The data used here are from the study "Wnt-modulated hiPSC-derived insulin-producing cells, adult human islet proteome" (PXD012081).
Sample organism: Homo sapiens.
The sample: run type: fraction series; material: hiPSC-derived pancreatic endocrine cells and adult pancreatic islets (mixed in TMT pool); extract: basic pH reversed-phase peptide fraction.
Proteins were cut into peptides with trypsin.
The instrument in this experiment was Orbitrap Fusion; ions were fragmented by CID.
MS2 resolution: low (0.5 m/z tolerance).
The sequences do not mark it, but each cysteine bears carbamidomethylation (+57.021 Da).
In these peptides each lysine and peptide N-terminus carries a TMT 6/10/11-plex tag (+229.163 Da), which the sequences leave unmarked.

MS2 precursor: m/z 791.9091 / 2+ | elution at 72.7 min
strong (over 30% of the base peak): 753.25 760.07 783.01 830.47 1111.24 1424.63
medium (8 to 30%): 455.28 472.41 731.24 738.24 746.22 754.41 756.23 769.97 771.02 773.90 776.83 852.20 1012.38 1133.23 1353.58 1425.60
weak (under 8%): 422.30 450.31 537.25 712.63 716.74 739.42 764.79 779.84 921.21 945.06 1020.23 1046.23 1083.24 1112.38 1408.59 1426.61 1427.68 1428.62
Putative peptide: GYSTDVCVPISR
Confidence: 99%
Modified residues: only the fixed ones | Calculated monoisotopic mass: 1581.8024 Da | Species: Homo sapiens | Observed mass: 1581.804 Da | Order not shown by the fragments: G1-Y2, T4-D5, P9-S11
Marked peaks:
mz,ion
422.30,a2
450.31,b2
472.41,y4
537.25,b3
731.24,y6
753.25,b5
754.41,b5 M+1
783.01,p-H2O(2+)
830.47,y7
852.20,b6
1012.38,b7
1046.23,y9
1083.24,a8
1111.24,b8
1112.38,b8 M+1
1133.23,y10
1408.59,b11